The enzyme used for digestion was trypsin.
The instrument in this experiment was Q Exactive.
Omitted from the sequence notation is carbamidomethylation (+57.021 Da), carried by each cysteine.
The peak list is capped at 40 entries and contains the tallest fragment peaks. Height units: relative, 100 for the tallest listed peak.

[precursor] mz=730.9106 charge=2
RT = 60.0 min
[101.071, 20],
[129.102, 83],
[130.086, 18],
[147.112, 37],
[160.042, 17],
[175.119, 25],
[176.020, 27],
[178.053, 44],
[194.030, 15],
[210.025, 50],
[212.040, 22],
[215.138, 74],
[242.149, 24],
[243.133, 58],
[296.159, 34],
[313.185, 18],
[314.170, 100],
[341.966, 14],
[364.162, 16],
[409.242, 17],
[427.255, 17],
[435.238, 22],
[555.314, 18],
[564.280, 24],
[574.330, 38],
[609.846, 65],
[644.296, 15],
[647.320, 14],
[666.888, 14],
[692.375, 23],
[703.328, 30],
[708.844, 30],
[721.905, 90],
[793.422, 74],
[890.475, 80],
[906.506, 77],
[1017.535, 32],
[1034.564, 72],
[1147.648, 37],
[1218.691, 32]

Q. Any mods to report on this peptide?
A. No, none to report.

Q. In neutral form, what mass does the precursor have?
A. In daltons, 1459.807, from (m/z − 1.00728) × 2.

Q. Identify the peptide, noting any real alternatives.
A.
* ELALQITKECKK [very strong]

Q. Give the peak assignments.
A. y1+ 147.112 | y3+ 435.238 | y4+ 564.280 | y5+ 692.375 | y6+ 793.422 | y7+ 906.506 | y8+ 1034.564 | y9+ 1147.648 | y9++ 574.330 | y10+ 1218.691 | y10++ 609.846 | b2+ 243.133 | b3+ 314.170 | b4+ 427.255 | b5+ 555.314 | y1-H2O+ 129.102 | y1-NH3+ 130.086 | y8-NH3+ 1017.535 | b3-H2O+ 296.159 | b4-H2O+ 409.242 | a2+ 215.138 | p-H2O++ 721.905 | int LQ 242.149 | int ALQ 313.185 | immonium Q 101.071

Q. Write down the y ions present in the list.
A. y1, y3, y4, y5, y6, y7, y8, y9 and y10.

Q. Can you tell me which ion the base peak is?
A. m/z 314.170, ion b3+, the first 3 residues (ELA), charge 1+.